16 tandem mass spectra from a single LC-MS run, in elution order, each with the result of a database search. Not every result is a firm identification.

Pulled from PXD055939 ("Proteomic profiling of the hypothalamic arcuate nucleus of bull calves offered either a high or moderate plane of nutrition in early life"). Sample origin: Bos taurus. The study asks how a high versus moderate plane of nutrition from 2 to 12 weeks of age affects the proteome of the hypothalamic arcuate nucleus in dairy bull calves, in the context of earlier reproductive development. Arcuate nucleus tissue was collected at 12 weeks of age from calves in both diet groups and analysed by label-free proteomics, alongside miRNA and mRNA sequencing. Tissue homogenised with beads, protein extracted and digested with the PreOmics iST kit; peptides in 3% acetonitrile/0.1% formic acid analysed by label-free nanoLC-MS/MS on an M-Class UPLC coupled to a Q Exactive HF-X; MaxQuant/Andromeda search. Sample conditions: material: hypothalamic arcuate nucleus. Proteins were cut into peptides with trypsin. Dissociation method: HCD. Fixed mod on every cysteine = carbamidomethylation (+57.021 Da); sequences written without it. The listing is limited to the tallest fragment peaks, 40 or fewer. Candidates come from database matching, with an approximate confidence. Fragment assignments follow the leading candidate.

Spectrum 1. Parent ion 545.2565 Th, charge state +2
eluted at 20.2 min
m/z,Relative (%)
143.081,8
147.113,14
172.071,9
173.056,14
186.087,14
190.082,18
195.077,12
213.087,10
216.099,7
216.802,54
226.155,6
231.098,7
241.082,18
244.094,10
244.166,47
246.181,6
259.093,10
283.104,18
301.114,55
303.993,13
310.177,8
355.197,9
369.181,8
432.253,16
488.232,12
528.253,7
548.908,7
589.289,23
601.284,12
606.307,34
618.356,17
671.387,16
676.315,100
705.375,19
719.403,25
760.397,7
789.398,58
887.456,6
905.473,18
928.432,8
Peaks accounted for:
676.315  y6
789.398  y7
301.114  b3
244.166  y2
589.289  y5
283.104  b3-H2O
186.087  GQ internal
147.113  y1
173.056  b2
488.232  y4
355.197  y3-H2O
226.155  y2-H2O
Peptide call: N[Deamidated]GQISTDEPK [very high]
Mass error: -0.1 ppm
Matched intensity: 49%
Species: Bos taurus
Order taken from the database: N1-G2, D7-E8

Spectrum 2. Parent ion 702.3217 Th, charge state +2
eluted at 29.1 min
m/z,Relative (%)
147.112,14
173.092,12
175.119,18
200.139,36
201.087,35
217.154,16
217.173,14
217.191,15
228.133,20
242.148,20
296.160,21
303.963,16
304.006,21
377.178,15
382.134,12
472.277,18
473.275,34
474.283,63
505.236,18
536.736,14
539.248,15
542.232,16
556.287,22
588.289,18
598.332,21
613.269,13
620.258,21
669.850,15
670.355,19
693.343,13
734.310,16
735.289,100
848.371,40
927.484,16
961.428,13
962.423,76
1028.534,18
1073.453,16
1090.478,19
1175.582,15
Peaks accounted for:
735.289  y6
962.423  y8
848.371  y7
200.139  NI-CO internal
201.087  b2
296.160  b3-H2O
620.258  y5
242.148  LQ internal
228.133  NI internal
1090.478  y9
505.236  y4
175.119  y1
1073.453  y9-NH3
377.178  y3
539.248  b5-NH3
536.736  y9-H2O++
173.092  a2
Peptide call: EALQNIN[Deamidated]DQSDR [very high]
Mass error: -2.6 ppm
Matched intensity: 53%
Species: Bos taurus
Order taken from the database: E1-A2, S10-D11

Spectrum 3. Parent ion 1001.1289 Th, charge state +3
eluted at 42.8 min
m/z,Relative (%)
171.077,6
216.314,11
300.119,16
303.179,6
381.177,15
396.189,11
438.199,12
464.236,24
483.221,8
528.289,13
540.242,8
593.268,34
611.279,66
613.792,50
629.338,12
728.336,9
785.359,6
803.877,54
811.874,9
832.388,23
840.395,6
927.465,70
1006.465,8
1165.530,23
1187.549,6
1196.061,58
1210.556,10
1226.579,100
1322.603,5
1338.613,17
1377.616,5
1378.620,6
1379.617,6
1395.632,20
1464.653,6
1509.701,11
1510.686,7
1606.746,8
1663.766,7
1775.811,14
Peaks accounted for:
1226.579  y13
927.465  y10
611.279  b8
1196.061  y25++
803.877  y17++
613.792  y13++
593.268  b8-H2O
464.236  y10++
832.388  y18++
1395.632  b16
1338.613  b15
300.119  GEP[Oxidation] internal
381.177  PPGE internal
1775.811  b20
528.289  y6
629.338  y7
396.189  b5
1509.701  y16
1210.556  b14
1006.465  b12
1606.746  y17
483.221  b6
540.242  b7
1663.766  y18
171.077  P[Oxidation]G internal
1379.617  b16-H2O 2nd isotope
1187.549  y25-NH3++
303.179  y3
1378.620  b16-H2O isotope
1377.616  b16-H2O
Peptide call: GPP[Oxidation]GASGAP[Oxidation]GPQGFQGPPGEP[Oxidation]GEP[Oxidation]GQTGPAGAR [very low]; else GP[Oxidation]PGASGAP[Oxidation]GPQGFQGPPGEP[Oxidation]GEP[Oxidation]GQTGPAGAR [very low]
The peaks do not settle the modification site.

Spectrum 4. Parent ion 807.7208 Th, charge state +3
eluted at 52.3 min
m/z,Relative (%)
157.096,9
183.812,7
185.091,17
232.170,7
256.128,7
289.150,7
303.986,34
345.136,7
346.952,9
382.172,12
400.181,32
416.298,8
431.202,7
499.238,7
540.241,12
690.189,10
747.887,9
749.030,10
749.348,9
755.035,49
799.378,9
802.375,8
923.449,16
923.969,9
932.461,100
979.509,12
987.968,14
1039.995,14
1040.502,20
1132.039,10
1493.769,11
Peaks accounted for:
932.461  y17++
400.181  PSSQ internal
1040.502  y19++ isotope
185.091  PS internal
923.449  y17-H2O++
987.968  y18-NH3++
1039.995  y19++
979.509  y8
540.241  b6-H2O
1493.769  y13
1132.039  y21++
157.096  GV internal
416.298  y3
256.128  b3
Peptide call: SAPSSQPSAN[Deamidated]GVQTEGLDYDRLK [moderate]

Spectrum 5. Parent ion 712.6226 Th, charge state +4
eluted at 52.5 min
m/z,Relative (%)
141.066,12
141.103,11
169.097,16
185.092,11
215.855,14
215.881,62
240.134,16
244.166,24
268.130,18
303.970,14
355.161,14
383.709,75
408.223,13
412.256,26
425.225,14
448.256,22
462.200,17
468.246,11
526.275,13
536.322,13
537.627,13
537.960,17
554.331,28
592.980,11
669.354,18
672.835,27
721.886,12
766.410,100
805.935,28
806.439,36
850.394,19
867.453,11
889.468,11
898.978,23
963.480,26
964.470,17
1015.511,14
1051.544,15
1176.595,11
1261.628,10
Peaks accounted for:
766.410  y8
383.709  y8++
554.331  y6
412.256  y4
244.166  y2
669.354  y7
240.134  APA internal
169.097  PA internal
1051.544  y11
425.225  y9-H2O++
355.161  b4
408.223  PAPAA internal
526.275  y11++
185.092  PS internal
468.246  b5
1176.595  y13-NH3
141.103  PA-CO internal
867.453  y9
1261.628  b12
Peptide call: ADPALLN[Deamidated]NHSNLKPAPAAPSTPDAAPAPK [very low]; else ADPALLNN[Deamidated]HSNLKPAPAAPSTPDAAPAPK [very low]; else ADPALLNNHSN[Deamidated]LKPAPAAPSTPDAAPAPK [very low]
The peaks do not settle the modification site.
Species: Bos taurus

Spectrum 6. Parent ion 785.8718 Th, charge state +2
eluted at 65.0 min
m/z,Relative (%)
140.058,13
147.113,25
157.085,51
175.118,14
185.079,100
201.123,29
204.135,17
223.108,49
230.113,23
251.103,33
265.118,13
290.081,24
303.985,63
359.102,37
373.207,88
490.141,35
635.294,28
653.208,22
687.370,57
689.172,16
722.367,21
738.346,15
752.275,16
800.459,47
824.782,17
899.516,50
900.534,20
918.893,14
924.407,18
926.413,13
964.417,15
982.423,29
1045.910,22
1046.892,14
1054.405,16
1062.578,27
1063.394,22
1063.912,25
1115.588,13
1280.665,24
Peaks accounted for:
373.207  y3
687.370  y7
899.516  y9
800.459  y8
359.102  b3-H2O
490.141  b4-H2O
1062.578  y10
147.113  y1
290.081  b2
1280.665  y12
653.208  b5-H2O
752.275  b6-H2O
Peptide call: ECSMYVIGGSIPEK isolated at M+1 [very high]
Matched intensity: 38%
Species: Bos taurus
Order taken from the database: E1-C2, S3-M4, G8-I11, P12-E13

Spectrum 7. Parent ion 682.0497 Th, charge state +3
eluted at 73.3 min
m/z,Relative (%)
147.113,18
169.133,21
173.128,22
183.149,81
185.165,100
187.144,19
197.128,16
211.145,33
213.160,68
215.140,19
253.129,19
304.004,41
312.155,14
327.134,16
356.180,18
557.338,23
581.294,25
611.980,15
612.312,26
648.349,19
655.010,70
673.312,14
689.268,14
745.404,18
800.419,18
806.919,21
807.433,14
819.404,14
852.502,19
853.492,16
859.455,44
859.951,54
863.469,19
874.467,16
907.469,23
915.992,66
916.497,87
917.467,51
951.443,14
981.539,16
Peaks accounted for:
185.165  a2
916.497  y15++ isotope
213.160  b2
915.992  y15++
859.951  y14++ isotope
859.455  y14++
800.419  y13-NH3++
853.492  y7
Peptide call: LVLTQEQLHQLHDRLIS isolated at M+1 [moderate]

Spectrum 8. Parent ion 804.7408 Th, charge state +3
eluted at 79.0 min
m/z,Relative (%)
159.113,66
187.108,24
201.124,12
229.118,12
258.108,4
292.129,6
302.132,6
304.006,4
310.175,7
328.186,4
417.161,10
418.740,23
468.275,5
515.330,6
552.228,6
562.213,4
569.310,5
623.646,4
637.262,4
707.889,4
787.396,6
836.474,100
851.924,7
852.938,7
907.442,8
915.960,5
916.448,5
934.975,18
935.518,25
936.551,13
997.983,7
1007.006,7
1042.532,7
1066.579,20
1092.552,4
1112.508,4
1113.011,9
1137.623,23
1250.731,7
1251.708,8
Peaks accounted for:
935.518  y8-H2O
934.975  y16++
201.124  a2
229.118  b2
310.175  b3-H2O
1007.006  y18++
997.983  y18-H2O++
1042.532  y19++
468.275  y8-H2O++
328.186  b3
Peptide call: EVVAGSPELGQDFEHVTVLQEK isolated at M+1 [low]

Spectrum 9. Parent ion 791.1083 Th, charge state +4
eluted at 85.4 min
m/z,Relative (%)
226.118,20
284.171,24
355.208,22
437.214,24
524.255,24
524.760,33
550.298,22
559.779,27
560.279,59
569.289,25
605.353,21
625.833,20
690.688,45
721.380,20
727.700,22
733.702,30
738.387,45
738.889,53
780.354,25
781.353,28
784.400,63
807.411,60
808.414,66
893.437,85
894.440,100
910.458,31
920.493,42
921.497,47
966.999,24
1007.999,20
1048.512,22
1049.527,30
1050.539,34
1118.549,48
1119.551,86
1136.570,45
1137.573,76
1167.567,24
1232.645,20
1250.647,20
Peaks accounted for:
1119.551  y9-H2O
1137.573  y9
784.400  y13++
560.279  y9-H2O++
921.497  y7
569.289  y9++
1232.645  y10-H2O
1250.647  y10
625.833  y10++
Peptide call: FGYPVCTYVDM[Oxidation]GWTDTLESAQEIFWK isolated at M+2 [low]; else FGYP[Oxidation]VCTYVDMGWTDTLESAQEIFWK isolated at M+2 [very low]
The peaks do not settle the modification site.

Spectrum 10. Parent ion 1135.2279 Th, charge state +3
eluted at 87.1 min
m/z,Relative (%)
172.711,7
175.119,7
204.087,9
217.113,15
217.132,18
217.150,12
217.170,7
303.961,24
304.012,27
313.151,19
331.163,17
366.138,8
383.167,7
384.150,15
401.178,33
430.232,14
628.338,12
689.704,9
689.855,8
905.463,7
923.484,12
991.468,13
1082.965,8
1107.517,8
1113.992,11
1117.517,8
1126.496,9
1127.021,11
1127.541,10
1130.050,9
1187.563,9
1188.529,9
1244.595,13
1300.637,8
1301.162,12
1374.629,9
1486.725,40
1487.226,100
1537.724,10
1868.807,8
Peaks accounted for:
1487.226  y25++ isotope
1486.725  y25++
313.151  b3-H2O
331.163  b3
430.232  b4
1187.563  y20++
1130.050  y19++
1300.637  y22++
175.119  y1
Peptide call: TTQVPQFILDDCIQNDRAAECNIVVTQPR isolated at M+2 [low]

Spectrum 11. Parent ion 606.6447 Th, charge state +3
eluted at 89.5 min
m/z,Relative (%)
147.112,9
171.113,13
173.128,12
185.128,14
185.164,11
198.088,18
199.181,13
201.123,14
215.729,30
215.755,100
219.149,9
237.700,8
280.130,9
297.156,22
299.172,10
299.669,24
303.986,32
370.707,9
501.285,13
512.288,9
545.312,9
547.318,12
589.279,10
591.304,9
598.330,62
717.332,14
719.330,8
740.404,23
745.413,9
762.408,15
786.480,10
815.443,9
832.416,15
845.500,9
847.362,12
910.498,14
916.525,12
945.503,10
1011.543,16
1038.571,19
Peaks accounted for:
598.330  y6
299.669  y6++
832.416  y8
501.285  y5
171.113  b2
945.503  y9
745.413  y7
Peptide call: GLAEQEPFLSFPSAAPR isolated at M+1 [moderate]

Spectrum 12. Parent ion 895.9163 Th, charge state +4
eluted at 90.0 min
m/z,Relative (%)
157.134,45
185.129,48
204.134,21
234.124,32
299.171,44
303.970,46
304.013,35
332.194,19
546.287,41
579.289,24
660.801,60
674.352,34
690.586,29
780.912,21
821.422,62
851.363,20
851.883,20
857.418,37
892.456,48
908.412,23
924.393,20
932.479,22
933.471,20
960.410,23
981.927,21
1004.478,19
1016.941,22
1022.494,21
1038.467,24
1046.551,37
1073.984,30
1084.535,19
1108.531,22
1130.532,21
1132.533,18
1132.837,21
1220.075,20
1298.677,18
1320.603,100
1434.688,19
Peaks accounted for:
1320.603  y12
821.422  y7
660.801  y12++
185.129  b2
892.456  y8
157.134  a2
299.171  b3
546.287  y5
674.352  y6
960.410  b16++
1108.531  y10
1016.941  b17++
204.134  y2
1220.075  y21++
1004.478  y9-NH3
332.194  y3
Peptide call: IANFTSDVEYTEDHCHLILPDSEAFQDVQGK isolated at M+2 [high]
Matched intensity: 51%
Species: Bos taurus
Order taken from the database: I1-A2, F4-Y10, T11-H16, P20-D21, S22-E23, D27-V28, G30-K31

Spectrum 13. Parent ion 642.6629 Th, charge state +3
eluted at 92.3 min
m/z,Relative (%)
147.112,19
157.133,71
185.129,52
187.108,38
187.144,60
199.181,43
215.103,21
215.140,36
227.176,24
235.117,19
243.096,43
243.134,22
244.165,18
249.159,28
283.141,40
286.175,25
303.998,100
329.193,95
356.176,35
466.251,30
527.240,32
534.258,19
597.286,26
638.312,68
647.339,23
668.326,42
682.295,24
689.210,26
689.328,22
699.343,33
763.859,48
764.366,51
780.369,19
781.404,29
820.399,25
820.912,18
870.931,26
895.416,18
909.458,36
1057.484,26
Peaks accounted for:
329.193  y3
157.133  a2
185.129  b2
764.366  y13++ isotope
763.859  y13++
668.326  y6
909.458  y8
699.343  y12++
466.251  y4
781.404  y7
870.931  y15++
597.286  y5
820.399  y14++
286.175  b3
Peptide call: ALTLESCLQQLAMHPGR isolated at M+1 [very high]
Matched intensity: 41%
Species: Bos taurus
Order taken from the database: A1-L2, S6-Q9, P15-R17

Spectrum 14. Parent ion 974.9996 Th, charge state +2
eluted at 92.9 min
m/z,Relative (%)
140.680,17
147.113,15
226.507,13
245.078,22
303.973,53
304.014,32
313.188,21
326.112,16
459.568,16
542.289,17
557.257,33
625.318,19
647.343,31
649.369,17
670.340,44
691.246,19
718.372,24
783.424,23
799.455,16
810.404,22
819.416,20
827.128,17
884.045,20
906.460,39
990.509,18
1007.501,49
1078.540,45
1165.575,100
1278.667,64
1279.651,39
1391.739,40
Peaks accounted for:
1165.575  y12
1278.667  y13
1007.501  y10
1078.540  y11
670.340  b6
1391.739  y14
906.460  y9
557.257  b5
647.343  y6
718.372  y7
783.424  b7
245.078  b2
313.188  LQA internal
819.416  y8
147.113  y1
Peptide call: DELQALLSATSTAGSQDIK isolated at M+1 [very high]
Matched intensity: 62%
Species: Bos taurus
Order taken from the database: D1-E2, L3-A5, G14-I18

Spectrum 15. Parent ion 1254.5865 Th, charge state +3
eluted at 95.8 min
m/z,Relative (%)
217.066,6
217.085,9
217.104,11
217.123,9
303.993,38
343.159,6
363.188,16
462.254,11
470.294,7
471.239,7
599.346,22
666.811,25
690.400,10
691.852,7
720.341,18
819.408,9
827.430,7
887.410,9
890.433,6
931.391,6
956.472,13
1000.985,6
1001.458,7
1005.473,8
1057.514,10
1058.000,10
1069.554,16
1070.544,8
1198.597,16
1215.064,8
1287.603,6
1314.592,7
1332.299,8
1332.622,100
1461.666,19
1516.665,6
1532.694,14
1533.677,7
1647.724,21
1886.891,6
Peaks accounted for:
1332.622  y12
666.811  y12++
599.346  b5
1647.724  y15
1461.666  y13
720.341  y6
1069.554  b9
1198.597  b10
363.188  y3
1532.694  y14
956.472  b8
462.254  y4
1057.514  b18++
887.410  b15++
819.408  y7
1005.473  y9
1215.064  b21++
1314.592  y12-H2O
691.852  b12-H2O++
827.430  b7
470.294  b4
1886.891  b16
890.433  y8
343.159  DLN internal
Peptide call: KIEVEPMEIETTEEDLNLDAEPTEDAVEEVTDK isolated at M+1 [very high]
Matched intensity: 71%
Species: Bos taurus
Order taken from the database: K1-V4, P6-M7, T11-D15, N17-L18, P22-E24, T31-K33

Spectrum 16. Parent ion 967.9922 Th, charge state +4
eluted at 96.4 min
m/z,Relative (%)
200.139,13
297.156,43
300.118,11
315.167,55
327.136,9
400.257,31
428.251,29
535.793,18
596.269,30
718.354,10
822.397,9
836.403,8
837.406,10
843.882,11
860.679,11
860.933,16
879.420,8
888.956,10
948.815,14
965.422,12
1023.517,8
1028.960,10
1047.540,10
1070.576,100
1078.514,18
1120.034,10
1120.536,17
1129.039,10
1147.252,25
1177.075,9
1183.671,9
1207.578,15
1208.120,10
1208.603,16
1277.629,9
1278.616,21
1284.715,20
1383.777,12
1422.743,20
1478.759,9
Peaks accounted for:
1070.576  y10
315.167  b3
297.156  b3-H2O
400.257  a4
596.269  PSDPAQ internal
428.251  b4
1147.252  y33+++
1284.715  y12
1422.743  y27++
535.793  y10++
1208.603  y23-NH3++
948.815  y27+++
1383.777  y13
965.422  b19++
300.118  PSD internal
1208.120  y23-H2O++
1047.540  y30+++
718.354  y6
888.956  y34++++
1183.671  y11
1023.517  b10
Peptide call: VTNLPSDPAQPQADGDDAHEAQLLVTLPAALHYSGVR isolated at M+2 [high]
Matched intensity: 69%
Species: Bos taurus
Order taken from the database: V1-N3, P5-D7, P8-Q10, P11-H19, E20-L24, P28-L31, H32-R37